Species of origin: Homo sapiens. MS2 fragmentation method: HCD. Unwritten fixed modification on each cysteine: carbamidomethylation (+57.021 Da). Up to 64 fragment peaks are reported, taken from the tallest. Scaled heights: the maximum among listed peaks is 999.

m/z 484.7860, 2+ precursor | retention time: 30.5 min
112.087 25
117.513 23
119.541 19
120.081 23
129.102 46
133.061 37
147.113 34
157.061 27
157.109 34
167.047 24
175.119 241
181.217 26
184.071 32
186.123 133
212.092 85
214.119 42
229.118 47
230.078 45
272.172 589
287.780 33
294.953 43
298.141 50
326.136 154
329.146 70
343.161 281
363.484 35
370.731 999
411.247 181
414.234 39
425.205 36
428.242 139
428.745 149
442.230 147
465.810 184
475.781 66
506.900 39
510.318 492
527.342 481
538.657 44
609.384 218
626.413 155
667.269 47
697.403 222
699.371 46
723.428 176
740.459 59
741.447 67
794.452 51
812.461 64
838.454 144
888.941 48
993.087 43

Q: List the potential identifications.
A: LN[+0.9840]NVVRPR [almost certain]

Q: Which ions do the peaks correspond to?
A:
* 112.087 = immonium R-NH3
* 157.109 = y1-H2O
* 175.119 = y1
* 186.123 = int. NV-CO
* 212.092 = b2-NH3
* 214.119 = int. NV
* 229.118 = b2
* 230.078 = int. N[+0.9840]N
* 272.172 = y2
* 326.136 = b3-NH3
* 329.146 = int. N[+0.9840]NV
* 343.161 = b3
* 370.731 = y6 2+
* 411.247 = y3-NH3
* 414.234 = a4
* 425.205 = b4-NH3
* 428.242 = y7 2+
* 428.745 = y7 2+ isotope
* 442.230 = b4
* 475.781 = precursor-H2O 2+
* 510.318 = y4-NH3
* 527.342 = y4
* 609.384 = y5-NH3
* 626.413 = y5
* 697.403 = b6
* 723.428 = y6-NH3
* 740.459 = y6
* 794.452 = b7
* 838.454 = y7-NH3